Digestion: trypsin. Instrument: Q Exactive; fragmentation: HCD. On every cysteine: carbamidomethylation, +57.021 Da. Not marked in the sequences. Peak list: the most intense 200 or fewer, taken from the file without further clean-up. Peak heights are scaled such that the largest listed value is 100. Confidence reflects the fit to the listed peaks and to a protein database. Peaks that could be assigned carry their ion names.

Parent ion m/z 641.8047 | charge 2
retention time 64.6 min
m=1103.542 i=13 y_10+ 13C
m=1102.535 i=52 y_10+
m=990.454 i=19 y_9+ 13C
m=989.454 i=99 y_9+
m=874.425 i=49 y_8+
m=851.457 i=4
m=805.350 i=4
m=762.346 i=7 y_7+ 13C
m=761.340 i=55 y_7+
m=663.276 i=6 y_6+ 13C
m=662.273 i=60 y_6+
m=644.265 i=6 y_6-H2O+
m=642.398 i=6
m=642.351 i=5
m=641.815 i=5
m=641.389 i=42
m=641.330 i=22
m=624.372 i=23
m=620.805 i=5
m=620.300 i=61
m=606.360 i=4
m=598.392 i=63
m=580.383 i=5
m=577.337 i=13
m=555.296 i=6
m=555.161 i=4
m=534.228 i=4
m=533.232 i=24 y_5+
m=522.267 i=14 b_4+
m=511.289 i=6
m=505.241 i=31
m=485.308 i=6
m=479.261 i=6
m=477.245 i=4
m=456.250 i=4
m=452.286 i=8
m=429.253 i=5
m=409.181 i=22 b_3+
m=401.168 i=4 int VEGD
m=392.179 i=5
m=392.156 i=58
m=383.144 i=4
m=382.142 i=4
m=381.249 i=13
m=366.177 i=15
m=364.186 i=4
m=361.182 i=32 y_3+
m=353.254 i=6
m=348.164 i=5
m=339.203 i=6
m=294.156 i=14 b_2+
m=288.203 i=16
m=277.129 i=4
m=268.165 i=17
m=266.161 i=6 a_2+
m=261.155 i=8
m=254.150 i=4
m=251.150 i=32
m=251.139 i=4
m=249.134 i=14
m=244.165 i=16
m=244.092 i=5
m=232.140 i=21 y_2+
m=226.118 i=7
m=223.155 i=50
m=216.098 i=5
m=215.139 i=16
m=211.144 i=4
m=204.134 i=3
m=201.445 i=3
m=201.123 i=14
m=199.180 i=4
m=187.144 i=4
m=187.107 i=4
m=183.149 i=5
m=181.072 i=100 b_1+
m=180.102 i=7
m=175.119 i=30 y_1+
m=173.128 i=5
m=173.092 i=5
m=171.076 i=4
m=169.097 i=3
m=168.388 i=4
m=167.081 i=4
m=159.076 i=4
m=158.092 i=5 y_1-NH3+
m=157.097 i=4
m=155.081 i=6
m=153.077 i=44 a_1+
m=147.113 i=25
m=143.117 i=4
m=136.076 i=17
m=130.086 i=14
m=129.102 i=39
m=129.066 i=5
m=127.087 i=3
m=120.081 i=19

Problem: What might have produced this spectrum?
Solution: (+43.01)-HIDLVEGDEGR
Chance of being right: 90%
Close rivals: none